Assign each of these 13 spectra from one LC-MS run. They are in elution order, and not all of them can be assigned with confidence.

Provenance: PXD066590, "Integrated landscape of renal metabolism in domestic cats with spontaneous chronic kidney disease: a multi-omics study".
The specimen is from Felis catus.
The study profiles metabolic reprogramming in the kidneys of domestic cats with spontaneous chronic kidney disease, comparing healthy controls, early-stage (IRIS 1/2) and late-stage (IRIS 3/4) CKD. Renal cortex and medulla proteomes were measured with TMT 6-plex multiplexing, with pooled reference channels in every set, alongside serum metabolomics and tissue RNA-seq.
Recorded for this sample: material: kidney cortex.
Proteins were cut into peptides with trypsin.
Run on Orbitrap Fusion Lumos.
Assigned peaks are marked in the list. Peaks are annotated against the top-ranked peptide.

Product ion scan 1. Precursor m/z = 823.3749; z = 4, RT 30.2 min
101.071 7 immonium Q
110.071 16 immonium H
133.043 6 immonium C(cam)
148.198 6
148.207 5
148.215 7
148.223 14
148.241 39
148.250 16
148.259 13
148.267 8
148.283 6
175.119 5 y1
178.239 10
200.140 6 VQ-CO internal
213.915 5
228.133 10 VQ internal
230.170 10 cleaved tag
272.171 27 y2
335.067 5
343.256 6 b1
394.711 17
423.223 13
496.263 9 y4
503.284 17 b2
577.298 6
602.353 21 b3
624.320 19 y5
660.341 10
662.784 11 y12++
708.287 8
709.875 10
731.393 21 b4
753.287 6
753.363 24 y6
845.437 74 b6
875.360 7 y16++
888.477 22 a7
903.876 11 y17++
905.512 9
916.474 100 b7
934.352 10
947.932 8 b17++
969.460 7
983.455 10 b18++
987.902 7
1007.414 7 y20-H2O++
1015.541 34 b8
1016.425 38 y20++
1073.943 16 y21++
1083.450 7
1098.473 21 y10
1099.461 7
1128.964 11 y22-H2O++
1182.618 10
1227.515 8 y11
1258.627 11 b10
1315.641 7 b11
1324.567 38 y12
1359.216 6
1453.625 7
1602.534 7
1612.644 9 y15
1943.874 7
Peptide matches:
1) [+229.1629]-LC[+57.0215]VEGGAVQN[+0.9840]GPAGHC[+57.0215]GAPEGGC[+57.0215]AEQSHPR picked at isotope +1 (confidence 0.90)
Calculated monoisotopic mass: 3288.4662 Da
Species: Felis catus

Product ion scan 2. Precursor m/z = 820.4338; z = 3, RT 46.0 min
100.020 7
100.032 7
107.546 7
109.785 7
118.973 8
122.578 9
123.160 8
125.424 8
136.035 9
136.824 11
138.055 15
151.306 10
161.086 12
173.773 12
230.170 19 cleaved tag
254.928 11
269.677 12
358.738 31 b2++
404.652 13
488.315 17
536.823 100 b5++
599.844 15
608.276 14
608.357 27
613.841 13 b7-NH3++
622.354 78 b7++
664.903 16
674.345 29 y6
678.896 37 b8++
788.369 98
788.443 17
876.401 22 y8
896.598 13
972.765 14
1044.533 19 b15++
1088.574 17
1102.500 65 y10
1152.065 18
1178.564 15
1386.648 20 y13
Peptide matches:
1) [+229.1629]-K[+229.1629]EIQN[+0.9840]GNLPESDSESVPR picked at isotope +1 (confidence 0.60)

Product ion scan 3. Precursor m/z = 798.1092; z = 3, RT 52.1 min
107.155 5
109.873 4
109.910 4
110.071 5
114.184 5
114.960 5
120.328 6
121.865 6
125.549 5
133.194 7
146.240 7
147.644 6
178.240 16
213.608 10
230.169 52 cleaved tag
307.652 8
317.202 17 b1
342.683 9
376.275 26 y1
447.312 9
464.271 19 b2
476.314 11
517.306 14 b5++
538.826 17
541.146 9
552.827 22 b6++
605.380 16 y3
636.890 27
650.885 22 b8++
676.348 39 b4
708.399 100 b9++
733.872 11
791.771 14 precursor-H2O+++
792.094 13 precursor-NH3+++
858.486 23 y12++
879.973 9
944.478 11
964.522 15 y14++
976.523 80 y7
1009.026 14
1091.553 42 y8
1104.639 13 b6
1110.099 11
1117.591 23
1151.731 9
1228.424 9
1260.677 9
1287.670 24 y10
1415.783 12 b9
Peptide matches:
1) [+229.1629]-SFPDK[+229.1629]APVN[+0.9840]GGEQTQK[+229.1629] picked at isotope +1 (confidence 0.90)
Calculated monoisotopic mass: 2390.3050 Da
Species: Felis catus

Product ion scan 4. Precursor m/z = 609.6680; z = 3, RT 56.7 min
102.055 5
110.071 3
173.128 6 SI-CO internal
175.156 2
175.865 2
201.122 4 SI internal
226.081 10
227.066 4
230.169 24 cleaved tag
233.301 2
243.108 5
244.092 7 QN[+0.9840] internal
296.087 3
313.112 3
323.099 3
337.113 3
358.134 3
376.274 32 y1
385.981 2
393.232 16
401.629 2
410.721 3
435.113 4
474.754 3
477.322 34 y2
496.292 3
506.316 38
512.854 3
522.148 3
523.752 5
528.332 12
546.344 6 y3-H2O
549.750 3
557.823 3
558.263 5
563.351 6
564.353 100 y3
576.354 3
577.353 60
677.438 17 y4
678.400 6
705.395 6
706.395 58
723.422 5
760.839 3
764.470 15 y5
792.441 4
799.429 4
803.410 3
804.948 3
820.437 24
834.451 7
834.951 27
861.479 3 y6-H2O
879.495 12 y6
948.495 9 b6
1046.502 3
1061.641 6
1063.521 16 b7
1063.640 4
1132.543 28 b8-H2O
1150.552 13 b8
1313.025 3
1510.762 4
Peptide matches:
1) [+229.1629]-LGIM[+15.9949]C[+57.0215]QN[+0.9840]SISTK[+229.1629] (confidence 0.85)
2) [+229.1629]-LGIM[+15.9949]C[+57.0215]QNSISTK[+229.1629] picked at isotope +1 (confidence 0.05)
Deamidation and a 13C precursor both add about 1 Da.
Calculated monoisotopic mass: 1825.9684 Da
Species: Felis catus

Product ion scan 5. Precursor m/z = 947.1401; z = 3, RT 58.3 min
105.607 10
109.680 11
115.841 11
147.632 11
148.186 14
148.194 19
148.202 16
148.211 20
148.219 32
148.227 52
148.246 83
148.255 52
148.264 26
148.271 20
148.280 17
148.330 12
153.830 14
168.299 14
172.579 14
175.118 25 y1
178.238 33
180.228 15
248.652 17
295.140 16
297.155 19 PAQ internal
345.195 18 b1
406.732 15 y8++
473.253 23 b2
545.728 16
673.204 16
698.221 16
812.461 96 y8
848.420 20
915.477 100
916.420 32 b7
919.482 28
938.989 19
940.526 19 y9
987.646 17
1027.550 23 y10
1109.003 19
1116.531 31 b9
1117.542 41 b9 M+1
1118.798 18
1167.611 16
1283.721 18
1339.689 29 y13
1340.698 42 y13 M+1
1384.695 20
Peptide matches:
1) [+229.1629]-DQPDGSSLSPAQSPSQSQPPAASTLR picked at isotope +1 (confidence 0.90)
Calculated monoisotopic mass: 2837.3994 Da
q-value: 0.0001
Species: Felis catus

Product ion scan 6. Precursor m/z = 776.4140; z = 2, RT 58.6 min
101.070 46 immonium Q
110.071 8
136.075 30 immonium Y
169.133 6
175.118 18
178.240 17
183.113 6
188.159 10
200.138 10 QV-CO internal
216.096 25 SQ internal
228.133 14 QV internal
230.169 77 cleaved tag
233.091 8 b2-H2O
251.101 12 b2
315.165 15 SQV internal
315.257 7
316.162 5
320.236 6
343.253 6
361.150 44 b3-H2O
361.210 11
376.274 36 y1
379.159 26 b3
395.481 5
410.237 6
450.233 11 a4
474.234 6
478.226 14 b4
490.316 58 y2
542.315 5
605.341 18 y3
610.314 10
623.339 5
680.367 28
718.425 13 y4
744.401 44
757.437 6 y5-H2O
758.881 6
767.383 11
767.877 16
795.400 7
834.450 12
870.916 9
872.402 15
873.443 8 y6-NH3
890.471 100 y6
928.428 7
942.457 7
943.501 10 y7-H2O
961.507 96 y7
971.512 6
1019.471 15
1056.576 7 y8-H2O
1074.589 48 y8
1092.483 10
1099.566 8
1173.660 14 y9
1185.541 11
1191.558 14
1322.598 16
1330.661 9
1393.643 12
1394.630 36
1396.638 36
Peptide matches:
1) YSQVLADGLDNK[+229.1629] (confidence 0.99)
Calculated monoisotopic mass: 1550.8143 Da
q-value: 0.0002
Species: Felis catus

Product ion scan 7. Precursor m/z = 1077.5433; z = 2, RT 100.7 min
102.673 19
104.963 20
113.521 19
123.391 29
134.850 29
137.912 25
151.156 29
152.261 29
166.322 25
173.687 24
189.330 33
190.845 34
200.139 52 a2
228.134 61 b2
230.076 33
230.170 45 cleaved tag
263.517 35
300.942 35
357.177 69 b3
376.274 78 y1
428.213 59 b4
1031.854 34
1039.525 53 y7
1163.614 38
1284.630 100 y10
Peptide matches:
1) NLEAVETLGSTSTIC[+57.0215]SDK[+229.1629] (confidence 0.90)
Calculated monoisotopic mass: 2153.0725 Da
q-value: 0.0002

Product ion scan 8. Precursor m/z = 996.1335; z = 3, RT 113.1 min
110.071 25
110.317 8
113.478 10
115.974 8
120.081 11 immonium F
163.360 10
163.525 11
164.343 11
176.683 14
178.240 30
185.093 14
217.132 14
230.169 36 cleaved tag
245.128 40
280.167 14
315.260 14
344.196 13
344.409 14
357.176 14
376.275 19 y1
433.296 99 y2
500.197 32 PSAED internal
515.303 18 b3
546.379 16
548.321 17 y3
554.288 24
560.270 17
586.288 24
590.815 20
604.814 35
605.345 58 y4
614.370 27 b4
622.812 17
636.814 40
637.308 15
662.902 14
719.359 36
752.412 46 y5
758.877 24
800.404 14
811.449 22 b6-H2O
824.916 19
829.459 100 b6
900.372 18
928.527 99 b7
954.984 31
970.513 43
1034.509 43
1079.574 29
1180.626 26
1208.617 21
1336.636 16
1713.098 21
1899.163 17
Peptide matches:
1) [+229.1629]-SPTVSQVPSAEDPSESDC[+57.0215]MFGN[+0.9840]GK[+229.1629] picked at isotope +1 (confidence 0.85)
Calculated monoisotopic mass: 2984.3785 Da
Species: Felis catus

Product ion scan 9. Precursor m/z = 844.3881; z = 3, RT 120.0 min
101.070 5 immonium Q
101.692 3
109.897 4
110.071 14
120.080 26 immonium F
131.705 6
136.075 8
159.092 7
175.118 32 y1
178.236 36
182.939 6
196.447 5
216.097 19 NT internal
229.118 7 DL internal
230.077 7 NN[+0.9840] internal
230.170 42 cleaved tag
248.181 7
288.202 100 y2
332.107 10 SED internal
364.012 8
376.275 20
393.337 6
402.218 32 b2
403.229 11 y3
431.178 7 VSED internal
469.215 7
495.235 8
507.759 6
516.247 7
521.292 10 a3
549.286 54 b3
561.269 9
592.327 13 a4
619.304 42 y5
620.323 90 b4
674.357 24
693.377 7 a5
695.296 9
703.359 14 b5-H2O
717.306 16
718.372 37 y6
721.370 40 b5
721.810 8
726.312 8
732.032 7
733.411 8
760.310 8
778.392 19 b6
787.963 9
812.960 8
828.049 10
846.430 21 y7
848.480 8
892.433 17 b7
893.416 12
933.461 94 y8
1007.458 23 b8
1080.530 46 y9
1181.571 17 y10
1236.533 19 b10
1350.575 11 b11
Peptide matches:
1) [+229.1629]-GDFATGNN[+0.9840]NDNTFSQVSEDLR (confidence 0.85)
2) [+229.1629]-GDFATGN[+0.9840]NNDNTFSQVSEDLR (confidence 0.10)
The doubt is over which residue is modified.
Calculated monoisotopic mass: 2530.1411 Da
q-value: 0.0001
Species: Felis catus

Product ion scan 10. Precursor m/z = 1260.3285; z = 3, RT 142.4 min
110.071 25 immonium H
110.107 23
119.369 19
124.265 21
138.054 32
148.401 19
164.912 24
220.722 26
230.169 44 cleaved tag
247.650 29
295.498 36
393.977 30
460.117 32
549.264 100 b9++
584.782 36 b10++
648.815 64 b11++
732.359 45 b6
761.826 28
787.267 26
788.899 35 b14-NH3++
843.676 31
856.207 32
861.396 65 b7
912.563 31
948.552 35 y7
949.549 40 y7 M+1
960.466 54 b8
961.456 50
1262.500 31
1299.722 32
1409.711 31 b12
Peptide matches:
1) [+229.1629]-MEGGGAEVHAQLPSLEGGLSAPGVNLEGTDVSLK[+229.1629] picked at isotope +1 (confidence 0.60)

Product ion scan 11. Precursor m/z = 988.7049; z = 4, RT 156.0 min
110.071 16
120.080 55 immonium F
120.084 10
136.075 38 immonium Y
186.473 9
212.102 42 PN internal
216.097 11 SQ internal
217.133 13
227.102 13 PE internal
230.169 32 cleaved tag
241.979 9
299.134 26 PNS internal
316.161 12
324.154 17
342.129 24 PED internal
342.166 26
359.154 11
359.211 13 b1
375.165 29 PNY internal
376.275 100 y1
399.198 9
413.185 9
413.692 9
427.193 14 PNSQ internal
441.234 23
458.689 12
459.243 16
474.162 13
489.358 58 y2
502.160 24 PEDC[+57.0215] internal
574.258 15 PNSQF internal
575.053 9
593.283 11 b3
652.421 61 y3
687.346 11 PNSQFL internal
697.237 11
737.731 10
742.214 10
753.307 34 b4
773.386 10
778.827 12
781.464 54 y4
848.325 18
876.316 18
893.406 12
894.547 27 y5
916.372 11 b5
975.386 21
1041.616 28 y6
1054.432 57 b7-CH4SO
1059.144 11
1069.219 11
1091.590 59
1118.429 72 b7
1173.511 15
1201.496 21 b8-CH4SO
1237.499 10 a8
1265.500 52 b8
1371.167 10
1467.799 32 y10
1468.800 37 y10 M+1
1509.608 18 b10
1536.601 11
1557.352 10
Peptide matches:
1) [+229.1629]-EM[+15.9949]SC[+57.0215]YSDFPFPEDC[+57.0215]PNYVPNSQFLEYLK[+229.1629] picked at isotope +1 (confidence 0.95)
Calculated monoisotopic mass: 3949.7931 Da
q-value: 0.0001
Species: Felis catus

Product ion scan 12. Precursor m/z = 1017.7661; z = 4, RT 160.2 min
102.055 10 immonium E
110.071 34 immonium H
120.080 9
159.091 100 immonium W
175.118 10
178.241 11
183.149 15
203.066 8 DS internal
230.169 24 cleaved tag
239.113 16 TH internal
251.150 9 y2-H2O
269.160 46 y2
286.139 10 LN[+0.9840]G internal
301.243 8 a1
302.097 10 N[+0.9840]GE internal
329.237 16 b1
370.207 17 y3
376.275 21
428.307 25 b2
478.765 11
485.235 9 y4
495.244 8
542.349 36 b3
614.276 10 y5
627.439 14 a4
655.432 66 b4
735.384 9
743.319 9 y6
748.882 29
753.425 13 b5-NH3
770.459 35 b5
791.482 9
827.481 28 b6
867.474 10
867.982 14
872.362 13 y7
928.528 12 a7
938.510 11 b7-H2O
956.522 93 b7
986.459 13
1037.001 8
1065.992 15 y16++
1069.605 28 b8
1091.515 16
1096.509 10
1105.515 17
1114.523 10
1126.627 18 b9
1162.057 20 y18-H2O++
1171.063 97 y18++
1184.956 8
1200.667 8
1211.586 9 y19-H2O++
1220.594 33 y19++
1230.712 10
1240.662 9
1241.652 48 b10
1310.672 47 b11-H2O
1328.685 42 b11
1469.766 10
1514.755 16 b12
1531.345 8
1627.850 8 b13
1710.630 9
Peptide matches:
1) [+229.1629]-VVNLN[+0.9840]GELGDSWIVPLDNLTK[+229.1629]DDLDEEEDTHL picked at isotope +1 (confidence 0.90)
Calculated monoisotopic mass: 4066.0312 Da
Species: Felis catus

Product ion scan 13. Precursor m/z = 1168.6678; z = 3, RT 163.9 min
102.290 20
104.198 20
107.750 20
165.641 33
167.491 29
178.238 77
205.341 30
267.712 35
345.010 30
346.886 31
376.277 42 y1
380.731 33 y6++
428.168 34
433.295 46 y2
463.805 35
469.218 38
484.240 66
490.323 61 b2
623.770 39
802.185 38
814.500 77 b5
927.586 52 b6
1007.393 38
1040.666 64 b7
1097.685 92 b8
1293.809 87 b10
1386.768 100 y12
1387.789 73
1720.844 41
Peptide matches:
1) [+229.1629]-LFPVQLLGPVPEDGIALGAPVLTESGQAAGK[+229.1629] picked at isotope +1 (confidence 0.90)
Calculated monoisotopic mass: 3501.9853 Da
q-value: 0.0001
Species: Felis catus